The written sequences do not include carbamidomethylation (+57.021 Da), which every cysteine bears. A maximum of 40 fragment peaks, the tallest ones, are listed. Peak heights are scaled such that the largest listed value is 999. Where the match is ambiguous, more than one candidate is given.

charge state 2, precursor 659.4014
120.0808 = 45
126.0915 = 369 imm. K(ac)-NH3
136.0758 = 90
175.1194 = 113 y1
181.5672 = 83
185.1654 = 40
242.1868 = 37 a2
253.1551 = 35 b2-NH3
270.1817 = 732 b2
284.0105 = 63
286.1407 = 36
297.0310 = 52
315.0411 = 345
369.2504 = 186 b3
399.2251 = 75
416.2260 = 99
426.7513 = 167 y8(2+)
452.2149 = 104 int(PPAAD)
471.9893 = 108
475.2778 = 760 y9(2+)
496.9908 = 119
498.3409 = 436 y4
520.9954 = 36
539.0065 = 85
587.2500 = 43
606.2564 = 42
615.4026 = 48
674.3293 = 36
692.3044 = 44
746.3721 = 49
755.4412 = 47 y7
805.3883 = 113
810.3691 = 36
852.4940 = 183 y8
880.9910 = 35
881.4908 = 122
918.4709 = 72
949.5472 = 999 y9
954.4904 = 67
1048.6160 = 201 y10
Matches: {"VK(+42.01)VPPAADPLLR": "almost certain"}
Modifications: acetylation on K2; Monoisotopic mass: 1316.7816 Da; Error: +5.0 ppm; Share of listed intensity explained: 69%; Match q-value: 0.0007; From protein: Protein YSC84 (YSC84, P32793); Residues: 198-209; Neutral mass: 1316.788 Da; Residues the ladder does not order: V1-K2, A6-D8, P9-L11

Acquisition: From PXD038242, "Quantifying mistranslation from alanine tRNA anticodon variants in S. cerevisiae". Species: Saccharomyces cerevisiae. Sample conditions: material: cells; medium: medium lacking leucine and uracil. For digestion, trypsin was used. Acquired on Orbitrap Eclipse with HCD.